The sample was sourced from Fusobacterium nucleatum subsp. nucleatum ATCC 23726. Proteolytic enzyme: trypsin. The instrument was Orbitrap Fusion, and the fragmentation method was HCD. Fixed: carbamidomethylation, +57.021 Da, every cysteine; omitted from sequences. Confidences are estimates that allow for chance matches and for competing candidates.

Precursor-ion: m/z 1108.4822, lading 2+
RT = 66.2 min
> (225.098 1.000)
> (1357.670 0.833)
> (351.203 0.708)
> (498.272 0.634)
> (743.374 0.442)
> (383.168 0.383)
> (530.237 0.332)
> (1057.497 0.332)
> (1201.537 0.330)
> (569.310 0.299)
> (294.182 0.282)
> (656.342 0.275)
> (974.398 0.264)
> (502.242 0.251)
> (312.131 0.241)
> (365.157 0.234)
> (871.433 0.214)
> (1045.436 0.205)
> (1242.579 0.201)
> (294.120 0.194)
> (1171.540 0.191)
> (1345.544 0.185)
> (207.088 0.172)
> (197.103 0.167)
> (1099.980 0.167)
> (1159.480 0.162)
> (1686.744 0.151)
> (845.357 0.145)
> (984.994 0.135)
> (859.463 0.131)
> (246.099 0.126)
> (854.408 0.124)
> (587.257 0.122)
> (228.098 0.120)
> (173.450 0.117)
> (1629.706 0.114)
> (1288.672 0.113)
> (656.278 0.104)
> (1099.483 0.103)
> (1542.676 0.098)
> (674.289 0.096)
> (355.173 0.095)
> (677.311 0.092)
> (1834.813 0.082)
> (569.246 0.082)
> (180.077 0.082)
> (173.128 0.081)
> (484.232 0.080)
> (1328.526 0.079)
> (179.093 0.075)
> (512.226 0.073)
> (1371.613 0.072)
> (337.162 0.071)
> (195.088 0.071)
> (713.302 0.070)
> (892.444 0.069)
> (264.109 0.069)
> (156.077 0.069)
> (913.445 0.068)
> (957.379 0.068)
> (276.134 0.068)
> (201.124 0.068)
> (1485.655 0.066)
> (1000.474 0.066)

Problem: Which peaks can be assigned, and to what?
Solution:
a2: 197.10
b2-H2O: 207.09
b2: 225.10
AFG internal: 276.13
b3-H2O: 294.12
y2: 294.18
b3: 312.13
y3: 351.20
a4: 355.17
b4-H2O: 365.16
b4: 383.17
y4: 498.27
a5: 502.24
b5-H2O: 512.23
b5: 530.24
b6-H2O: 569.25
y5: 569.31
b6: 587.26
b7-H2O: 656.28
y6: 656.34
b7: 674.29
y13-H2O^2: 677.31
b8-H2O: 713.30
y7: 743.37
b9: 845.36
y8-NH3: 854.41
y8: 871.43
b10-NH3: 957.38
b10: 974.40
y9: 1000.47
b11: 1045.44
y10: 1057.50
prec-H2O^2: 1099.48
prec-NH3^2: 1099.98
b12: 1159.48
y11: 1171.54
y12: 1242.58
b14-NH3: 1328.53
b14: 1345.54
y13: 1371.61
y14: 1485.66
y15: 1542.68
y16: 1629.71
y17: 1686.74

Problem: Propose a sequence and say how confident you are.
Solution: HSSAFGSGNEANGEQSSAFGFK - 99%